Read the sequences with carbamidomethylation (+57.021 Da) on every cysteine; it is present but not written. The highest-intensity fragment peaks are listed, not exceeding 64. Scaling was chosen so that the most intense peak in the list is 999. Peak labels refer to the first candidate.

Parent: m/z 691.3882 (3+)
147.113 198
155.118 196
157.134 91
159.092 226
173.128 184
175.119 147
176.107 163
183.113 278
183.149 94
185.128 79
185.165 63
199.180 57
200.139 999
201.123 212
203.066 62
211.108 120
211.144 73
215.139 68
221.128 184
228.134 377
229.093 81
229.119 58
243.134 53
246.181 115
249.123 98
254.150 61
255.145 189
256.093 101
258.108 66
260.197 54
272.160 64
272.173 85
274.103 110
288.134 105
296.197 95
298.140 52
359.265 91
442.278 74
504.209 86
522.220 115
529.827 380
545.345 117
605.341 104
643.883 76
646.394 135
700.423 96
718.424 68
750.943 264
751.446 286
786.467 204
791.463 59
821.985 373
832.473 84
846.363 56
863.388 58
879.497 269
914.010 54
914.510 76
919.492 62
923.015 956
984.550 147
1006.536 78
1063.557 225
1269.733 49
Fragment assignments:
m/z 175.119: y1 +R
m/z 272.173: y2 +P
m/z 442.278: y4 +GL
m/z 605.341: y5 +Y
m/z 718.424: y6 +I
m/z 529.827: y9²⁺ +RLA
m/z 643.883: y11²⁺ +ID
m/z 700.423: y12²⁺ +I
m/z 750.943: y13²⁺ +T
m/z 786.467: y14²⁺ +A
m/z 821.985: y15²⁺ +A
m/z 879.497: y16²⁺ +D
m/z 923.015: y17²⁺ +S
m/z 228.134: b2 +NL
m/z 255.145: y2-NH3
m/z 1269.733: y11-NH3
m/z 914.010: y17-H2O²⁺
m/z 914.510: y17-NH3²⁺
m/z 211.108: b2-NH3
m/z 298.140: b3-NH3
m/z 200.139: a2
m/z 157.134: internal-LA-CO
m/z 173.128: internal-LS-CO
m/z 183.113: internal-LS-H2O
m/z 183.149: internal-LP-CO
m/z 185.128: internal-LA
m/z 201.123: internal-LS
m/z 203.066: internal-SD
m/z 211.144: internal-LP
m/z 215.139: internal-TI
m/z 229.119: internal-ID
m/z 256.093: internal-SDA-H2O
m/z 258.108: internal-DAA
m/z 274.103: internal-SDA
m/z 751.446: y13²⁺ 13C
Interpretation: NLSDAATIIDRLAIYGLPR, probability 0.99
Modifications: none; Elemental formula: C92H154N26O28; Calculated mass: 2071.1426 Da; Error: +0.1 ppm; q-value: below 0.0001; Protein's organism: Aliivibrio salmonicida; Measured neutral mass: 2071.143 Da; Residues the ladder does not order: N1-L2, I9-D10, R11-A13, G16-L17

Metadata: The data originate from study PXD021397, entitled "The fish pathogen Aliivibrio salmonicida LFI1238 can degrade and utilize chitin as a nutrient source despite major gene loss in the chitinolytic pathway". Species sampled: Aliivibrio salmonicida LFI1238. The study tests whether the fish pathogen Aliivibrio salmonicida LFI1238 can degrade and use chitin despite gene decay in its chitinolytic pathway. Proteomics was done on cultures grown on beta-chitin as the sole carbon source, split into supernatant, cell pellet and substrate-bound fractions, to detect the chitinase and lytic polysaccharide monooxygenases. The proteins were cleaved with trypsin. The spectra come from Q Exactive, and fragmentation was by HCD.